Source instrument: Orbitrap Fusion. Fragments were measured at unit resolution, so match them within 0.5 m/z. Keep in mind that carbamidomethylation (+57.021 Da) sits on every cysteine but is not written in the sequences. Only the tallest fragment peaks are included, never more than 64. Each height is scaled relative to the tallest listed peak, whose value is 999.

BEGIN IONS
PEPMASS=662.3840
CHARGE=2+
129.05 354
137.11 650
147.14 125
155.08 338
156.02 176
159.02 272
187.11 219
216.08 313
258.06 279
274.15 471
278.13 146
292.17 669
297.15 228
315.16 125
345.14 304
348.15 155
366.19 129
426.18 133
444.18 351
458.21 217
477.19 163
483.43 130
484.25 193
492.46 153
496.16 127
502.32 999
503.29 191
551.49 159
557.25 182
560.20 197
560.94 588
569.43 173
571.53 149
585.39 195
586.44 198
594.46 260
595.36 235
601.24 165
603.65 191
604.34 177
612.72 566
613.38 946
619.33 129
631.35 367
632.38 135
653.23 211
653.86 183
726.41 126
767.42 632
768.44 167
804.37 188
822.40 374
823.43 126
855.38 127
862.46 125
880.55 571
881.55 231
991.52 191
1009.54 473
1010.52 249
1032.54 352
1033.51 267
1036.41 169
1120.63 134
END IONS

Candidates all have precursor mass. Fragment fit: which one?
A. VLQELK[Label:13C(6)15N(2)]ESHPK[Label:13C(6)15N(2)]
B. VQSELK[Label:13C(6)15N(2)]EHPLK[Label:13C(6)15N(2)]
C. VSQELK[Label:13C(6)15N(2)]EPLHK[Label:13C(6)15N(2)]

VSQELK[Label:13C(6)15N(2)]EPLHK[Label:13C(6)15N(2)], candidate C.

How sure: confident
Ion assignments: 137.11 -> y1-H2O | 155.08 -> y1 | 159.02 -> a2 | 187.11 -> b2 | 274.15 -> y2-H2O | 292.17 -> y2 | 297.15 -> b3-H2O | 315.16 -> b3 | 426.18 -> b4-H2O | 444.18 -> b4 | 484.25 -> y4-H2O | 502.32 -> y4 | 503.29 -> y4 13C | 557.25 -> b5 | 569.43 -> y9++ | 585.39 -> b10++ | 612.72 -> y10++ | 631.35 -> y5 | 632.38 -> y5 13C | 653.23 -> p-H2O++ | 767.42 -> y6 | 768.44 -> y6 13C | 804.37 -> b7-H2O | 822.40 -> b7 | 823.43 -> b7 13C | 880.55 -> y7 | 881.55 -> y7 13C | 991.52 -> y8-H2O | 1009.54 -> y8 | 1010.52 -> y8 13C | 1032.54 -> b9 | 1033.51 -> b9 13C | 1120.63 -> y9-NH3